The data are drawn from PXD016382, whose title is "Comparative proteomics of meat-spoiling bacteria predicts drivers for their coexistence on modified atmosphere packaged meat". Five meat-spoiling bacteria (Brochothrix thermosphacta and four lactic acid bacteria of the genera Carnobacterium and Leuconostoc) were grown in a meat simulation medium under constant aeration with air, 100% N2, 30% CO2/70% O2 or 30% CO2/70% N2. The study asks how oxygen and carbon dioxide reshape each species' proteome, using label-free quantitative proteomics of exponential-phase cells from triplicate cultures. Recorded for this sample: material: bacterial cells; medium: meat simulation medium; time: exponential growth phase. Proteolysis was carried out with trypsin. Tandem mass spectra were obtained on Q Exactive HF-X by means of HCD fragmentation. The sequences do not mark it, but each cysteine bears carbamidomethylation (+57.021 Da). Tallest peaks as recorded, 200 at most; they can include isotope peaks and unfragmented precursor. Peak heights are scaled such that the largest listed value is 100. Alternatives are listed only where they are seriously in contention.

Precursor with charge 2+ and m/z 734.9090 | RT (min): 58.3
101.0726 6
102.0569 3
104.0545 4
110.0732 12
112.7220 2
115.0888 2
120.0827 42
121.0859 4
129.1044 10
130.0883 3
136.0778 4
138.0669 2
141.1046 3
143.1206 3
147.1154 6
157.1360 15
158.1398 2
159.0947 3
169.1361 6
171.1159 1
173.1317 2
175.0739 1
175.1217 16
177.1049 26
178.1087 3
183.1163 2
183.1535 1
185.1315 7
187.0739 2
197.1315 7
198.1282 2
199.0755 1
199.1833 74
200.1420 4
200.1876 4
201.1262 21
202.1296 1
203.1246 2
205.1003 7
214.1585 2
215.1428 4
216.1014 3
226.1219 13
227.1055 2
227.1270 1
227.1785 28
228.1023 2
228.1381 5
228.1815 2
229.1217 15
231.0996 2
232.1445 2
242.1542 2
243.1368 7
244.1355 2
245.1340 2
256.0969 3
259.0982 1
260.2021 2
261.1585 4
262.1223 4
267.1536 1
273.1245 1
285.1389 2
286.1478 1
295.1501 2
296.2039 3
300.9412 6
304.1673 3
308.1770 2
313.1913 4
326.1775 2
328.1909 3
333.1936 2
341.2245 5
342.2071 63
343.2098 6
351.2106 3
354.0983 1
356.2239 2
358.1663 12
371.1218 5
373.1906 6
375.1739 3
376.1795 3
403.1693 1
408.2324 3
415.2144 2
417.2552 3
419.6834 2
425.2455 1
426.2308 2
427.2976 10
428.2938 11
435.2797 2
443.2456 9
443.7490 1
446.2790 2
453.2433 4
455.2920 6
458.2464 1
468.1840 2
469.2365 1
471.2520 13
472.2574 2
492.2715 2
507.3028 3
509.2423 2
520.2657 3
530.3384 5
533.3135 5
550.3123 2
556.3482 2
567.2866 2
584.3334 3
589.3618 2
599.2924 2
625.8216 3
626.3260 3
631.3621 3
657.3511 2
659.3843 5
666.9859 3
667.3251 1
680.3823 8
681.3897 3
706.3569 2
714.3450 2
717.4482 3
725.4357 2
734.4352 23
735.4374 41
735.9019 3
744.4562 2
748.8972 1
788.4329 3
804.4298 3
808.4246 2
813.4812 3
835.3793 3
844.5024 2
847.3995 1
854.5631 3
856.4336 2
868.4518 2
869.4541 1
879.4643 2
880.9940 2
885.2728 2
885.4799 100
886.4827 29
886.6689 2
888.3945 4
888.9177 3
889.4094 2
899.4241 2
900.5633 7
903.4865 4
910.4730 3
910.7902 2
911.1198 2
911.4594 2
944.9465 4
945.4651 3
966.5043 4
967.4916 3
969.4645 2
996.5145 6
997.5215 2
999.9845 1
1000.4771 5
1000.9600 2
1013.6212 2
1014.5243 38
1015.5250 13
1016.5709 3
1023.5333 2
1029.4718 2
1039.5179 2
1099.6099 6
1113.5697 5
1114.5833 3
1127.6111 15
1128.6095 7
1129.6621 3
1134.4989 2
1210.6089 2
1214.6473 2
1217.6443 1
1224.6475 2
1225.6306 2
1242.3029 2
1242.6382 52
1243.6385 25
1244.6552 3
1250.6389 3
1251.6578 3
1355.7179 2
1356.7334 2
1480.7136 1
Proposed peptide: LIDIEPEELLER
Reliability: 99%
PTMs: none; Molecular formula: C65H109N15O23; Precursor error: +14.5 ppm; Source protein: histidine kinase (kdpD, A0A1D2KNF9); Protein's organism: Brochothrix thermosphacta
Peak identities: 102.06 [E immonium] | 175.12 [y1] | 199.18 [a2] | 200.19 [a2 13C] | 201.13 [internal ID-CO] | 202.13 [internal ID-CO 13C] | 215.14 [internal IE-CO] | 227.11 [internal EP] | 227.18 [b2] | 228.18 [b2 13C] | 229.12 [internal ID] | 231.10 [internal EE-CO] | 243.14 [internal IE] | 259.10 [internal EE] | 304.17 [y2] | 342.21 [b3] | 343.21 [b3 13C] | 356.22 [internal ELL] | 358.17 [internal DIE] | 417.26 [y3] | 427.30 [a4] | 443.25 [y7^2] | 443.75 [y7^2 13C] | 455.29 [b4] | 469.24 [internal IEPE] | 471.25 [internal IDIE] | 472.26 [internal IDIE 13C] | 530.34 [y4] | 584.33 [b5] | 659.38 [y5] | 788.43 [y6] | 868.45 [y7-NH3] | 869.45 [y7-NH3 13C] | 885.48 [y7] | 886.48 [y7 13C] | 996.51 [y8-H2O] | 997.52 [y8-H2O 13C] | 1014.52 [y8] | 1015.53 [y8 13C] | 1127.61 [y9] | 1128.61 [y9 13C] | 1242.64 [y10] | 1243.64 [y10 13C] | 1355.72 [y11]